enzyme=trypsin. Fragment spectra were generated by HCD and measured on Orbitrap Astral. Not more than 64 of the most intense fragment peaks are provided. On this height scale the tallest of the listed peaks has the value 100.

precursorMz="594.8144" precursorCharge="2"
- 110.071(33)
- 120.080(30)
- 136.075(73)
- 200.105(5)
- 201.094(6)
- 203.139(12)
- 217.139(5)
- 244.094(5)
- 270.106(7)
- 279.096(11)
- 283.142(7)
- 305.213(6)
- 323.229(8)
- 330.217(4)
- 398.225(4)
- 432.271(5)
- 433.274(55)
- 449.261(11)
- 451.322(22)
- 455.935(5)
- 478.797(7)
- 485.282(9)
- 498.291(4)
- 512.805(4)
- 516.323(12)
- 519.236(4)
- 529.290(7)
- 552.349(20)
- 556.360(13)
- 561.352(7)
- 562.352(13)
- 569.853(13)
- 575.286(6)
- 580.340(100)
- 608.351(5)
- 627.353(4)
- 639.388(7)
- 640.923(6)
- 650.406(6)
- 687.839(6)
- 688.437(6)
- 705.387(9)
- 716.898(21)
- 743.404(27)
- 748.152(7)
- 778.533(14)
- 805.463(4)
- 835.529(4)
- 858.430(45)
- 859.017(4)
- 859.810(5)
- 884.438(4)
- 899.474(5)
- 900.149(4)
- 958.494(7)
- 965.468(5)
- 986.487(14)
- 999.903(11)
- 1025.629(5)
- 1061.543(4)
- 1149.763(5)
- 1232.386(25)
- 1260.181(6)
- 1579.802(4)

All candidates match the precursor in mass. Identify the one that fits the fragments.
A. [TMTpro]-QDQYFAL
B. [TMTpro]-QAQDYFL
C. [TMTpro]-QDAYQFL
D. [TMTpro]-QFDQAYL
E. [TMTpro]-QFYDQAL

Selected: E, [TMTpro]-QFYDQAL.

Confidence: 90%
Ions assigned: 120.080 -> imm. F; 136.075 -> imm. Y; 200.105 -> internal-QA; 203.139 -> y2; 244.094 -> internal-DQ; 279.096 -> internal-YD; 305.213 -> intact tag; 433.274 -> b1; 552.349 -> a2; 580.340 -> b2; 743.404 -> b3; 858.430 -> b4; 958.494 -> a5; 986.487 -> b5